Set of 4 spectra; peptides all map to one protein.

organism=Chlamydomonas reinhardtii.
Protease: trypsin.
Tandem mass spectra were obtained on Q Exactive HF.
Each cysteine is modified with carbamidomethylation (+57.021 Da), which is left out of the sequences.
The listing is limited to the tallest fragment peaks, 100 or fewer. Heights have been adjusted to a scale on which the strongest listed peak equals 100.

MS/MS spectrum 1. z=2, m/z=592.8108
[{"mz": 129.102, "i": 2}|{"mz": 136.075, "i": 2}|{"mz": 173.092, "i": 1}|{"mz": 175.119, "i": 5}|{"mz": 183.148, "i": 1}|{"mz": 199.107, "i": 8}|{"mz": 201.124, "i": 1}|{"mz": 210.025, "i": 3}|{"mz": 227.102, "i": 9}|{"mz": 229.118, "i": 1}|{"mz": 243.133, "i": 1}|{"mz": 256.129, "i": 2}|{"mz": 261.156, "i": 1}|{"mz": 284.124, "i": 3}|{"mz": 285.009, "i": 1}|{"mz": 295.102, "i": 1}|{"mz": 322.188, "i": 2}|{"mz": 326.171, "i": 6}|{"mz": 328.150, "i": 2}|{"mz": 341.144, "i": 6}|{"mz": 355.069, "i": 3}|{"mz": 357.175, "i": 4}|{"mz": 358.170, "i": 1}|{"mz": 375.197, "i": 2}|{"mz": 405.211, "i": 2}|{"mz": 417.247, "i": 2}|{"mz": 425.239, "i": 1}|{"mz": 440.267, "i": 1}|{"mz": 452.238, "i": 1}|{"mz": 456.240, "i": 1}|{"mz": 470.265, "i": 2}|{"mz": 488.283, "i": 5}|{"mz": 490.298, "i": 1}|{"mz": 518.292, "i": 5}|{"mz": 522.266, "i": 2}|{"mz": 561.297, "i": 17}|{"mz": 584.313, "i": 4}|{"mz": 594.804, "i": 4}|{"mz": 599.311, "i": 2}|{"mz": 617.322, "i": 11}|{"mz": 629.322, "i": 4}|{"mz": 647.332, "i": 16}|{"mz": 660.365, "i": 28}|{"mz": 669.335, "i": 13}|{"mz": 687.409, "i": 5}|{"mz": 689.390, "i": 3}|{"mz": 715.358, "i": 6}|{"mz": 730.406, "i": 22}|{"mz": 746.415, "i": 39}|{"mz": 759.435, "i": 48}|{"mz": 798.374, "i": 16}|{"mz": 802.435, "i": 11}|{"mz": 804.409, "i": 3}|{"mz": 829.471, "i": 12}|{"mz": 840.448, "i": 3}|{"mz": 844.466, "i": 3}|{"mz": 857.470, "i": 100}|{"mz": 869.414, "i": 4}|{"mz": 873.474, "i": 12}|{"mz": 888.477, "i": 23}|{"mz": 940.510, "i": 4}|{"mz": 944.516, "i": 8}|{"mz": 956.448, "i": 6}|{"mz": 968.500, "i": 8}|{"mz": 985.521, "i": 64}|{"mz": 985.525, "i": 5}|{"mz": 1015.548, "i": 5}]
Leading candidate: TPEPIETLER (prob. 0.99)
Fragment matches:
ion	m/z
y1	175.119
b2	199.107
b3	328.150
y3	417.247
y4	518.292
y5-H2O	629.322
y5	647.332
y7-NH3	840.448
y7	857.470
y8-H2O	968.500
Apparently also in the isolation window: VVPEVVGVTER [z=2] - y3 405.211, b4 425.239, y5 561.297, y6 660.365, y7 759.435, y8 888.477, y9 985.525

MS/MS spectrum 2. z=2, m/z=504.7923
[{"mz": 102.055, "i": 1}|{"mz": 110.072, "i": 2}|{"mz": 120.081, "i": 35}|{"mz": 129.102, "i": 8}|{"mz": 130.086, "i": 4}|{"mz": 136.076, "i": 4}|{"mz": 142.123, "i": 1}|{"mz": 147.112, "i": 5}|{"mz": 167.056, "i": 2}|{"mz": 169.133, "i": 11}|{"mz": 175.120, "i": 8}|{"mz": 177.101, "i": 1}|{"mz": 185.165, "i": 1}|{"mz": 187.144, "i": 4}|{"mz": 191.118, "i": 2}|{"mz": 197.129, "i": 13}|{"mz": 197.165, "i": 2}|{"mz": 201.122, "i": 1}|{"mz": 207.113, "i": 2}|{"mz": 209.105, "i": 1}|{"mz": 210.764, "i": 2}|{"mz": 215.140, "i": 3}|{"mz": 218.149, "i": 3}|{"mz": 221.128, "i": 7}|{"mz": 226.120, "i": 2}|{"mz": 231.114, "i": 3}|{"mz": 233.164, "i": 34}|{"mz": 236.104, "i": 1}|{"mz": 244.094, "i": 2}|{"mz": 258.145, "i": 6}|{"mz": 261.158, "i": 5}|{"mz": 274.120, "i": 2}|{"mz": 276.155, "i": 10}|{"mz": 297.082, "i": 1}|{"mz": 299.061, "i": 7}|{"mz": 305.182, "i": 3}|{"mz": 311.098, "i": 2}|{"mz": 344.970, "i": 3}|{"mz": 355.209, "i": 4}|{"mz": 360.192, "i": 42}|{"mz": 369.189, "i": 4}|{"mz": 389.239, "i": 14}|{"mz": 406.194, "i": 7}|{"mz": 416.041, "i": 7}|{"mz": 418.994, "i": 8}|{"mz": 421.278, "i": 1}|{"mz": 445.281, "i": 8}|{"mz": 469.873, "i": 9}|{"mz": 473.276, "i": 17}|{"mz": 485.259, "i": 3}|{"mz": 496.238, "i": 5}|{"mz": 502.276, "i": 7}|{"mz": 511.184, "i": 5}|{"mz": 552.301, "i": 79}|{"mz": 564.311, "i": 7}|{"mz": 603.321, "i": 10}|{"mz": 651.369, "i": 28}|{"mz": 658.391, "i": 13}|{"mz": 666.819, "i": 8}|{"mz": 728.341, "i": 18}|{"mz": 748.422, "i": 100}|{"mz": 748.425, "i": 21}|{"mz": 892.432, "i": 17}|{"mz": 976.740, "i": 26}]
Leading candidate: FLPVYLEK (prob. 0.99)
Fragment matches:
ion	m/z
E immonium	102.055
F immonium	120.081
y1-H2O	129.102
y1-NH3	130.086
Y immonium	136.076
y1	147.112
a2	233.164
y2-H2O	258.145
b2	261.158
y2	276.155
internal-PVY	360.192
y3	389.239
internal-YLE	406.194
internal-LPVY	473.276
y4	552.301
y5	651.369
y6	748.425

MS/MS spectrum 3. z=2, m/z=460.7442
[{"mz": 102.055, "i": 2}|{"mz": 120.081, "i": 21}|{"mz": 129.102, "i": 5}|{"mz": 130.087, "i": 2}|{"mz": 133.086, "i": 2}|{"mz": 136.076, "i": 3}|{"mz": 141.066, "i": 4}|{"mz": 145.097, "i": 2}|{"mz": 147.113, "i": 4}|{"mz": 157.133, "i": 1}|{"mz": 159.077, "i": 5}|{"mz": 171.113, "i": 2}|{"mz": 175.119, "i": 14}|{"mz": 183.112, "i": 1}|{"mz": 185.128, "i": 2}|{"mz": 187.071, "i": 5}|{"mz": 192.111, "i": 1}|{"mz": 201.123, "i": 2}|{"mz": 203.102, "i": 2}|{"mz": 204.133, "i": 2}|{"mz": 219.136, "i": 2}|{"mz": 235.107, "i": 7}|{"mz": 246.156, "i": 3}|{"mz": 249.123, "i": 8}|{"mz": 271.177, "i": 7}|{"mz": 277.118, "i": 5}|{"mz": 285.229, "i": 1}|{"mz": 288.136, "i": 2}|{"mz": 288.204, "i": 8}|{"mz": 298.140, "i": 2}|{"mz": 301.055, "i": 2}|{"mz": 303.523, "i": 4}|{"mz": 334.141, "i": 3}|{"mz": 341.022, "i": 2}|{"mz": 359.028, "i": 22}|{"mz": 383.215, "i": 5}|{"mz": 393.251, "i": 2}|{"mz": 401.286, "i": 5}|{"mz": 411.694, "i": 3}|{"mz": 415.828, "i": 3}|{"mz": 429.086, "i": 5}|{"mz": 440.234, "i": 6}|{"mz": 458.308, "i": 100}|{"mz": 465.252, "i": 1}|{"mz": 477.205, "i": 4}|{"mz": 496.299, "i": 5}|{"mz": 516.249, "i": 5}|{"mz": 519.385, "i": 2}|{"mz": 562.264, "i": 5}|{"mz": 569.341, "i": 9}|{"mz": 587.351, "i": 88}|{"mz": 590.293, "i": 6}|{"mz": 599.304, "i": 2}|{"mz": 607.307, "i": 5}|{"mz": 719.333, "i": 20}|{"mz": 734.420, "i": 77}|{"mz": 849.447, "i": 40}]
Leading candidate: ADFEGILR (prob. 0.99)
Fragment matches:
ion	m/z
E immonium	102.055
F immonium	120.081
a2	159.077
internal-GI	171.113
y1	175.119
b2	187.071
internal-FE-CO	249.123
y2-NH3	271.177
internal-FE	277.118
y2	288.204
b3	334.141
y3	401.286
y4	458.308
y5-H2O	569.341
y5	587.351
y6	734.420
y7	849.447

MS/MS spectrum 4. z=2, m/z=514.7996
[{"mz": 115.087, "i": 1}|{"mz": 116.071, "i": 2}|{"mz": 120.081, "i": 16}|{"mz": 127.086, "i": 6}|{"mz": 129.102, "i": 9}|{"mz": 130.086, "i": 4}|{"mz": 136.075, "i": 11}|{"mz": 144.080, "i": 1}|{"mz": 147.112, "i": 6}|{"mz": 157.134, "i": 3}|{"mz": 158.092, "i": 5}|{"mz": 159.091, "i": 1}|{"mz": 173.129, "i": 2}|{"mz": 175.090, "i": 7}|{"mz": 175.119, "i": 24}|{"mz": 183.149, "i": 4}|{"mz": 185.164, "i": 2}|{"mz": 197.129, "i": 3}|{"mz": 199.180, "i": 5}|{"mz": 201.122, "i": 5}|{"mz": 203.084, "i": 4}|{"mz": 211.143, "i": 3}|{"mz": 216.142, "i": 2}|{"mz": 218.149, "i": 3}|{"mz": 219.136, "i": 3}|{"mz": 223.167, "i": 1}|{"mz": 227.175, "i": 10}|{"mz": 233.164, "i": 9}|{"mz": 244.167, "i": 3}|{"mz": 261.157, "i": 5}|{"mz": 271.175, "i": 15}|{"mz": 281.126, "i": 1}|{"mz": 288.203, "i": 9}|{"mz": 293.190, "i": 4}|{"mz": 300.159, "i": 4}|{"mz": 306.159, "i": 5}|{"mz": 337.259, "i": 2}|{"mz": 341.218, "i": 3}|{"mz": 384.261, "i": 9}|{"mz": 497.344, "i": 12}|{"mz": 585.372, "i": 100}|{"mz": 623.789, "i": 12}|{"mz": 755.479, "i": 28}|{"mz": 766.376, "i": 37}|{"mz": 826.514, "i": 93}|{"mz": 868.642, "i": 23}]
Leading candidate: AMAGLPVTIR (prob. 0.99)
Fragment matches:
ion	m/z
y1-NH3	158.092
internal-VT-CO	173.129
a2	175.090
y1	175.119
internal-LP-CO	183.149
internal-PV	197.129
internal-VT	201.122
b2	203.084
internal-LP	211.143
y2-NH3	271.175
y2	288.203
y5++	293.190
y6-NH3++	341.218
y5	585.372
y7	755.479
y8	826.514

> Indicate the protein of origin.
pyruvate, phosphate dikinase (CHLRE_17g734548v5, A0A2K3CR97).

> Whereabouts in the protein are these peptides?
TPEPIETLER (369-378), ADFEGILR (683-690), AMAGLPVTIR (691-700), FLPVYLEK (870-877).

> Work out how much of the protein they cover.
Residue count: 36 covered of 967 total (4%).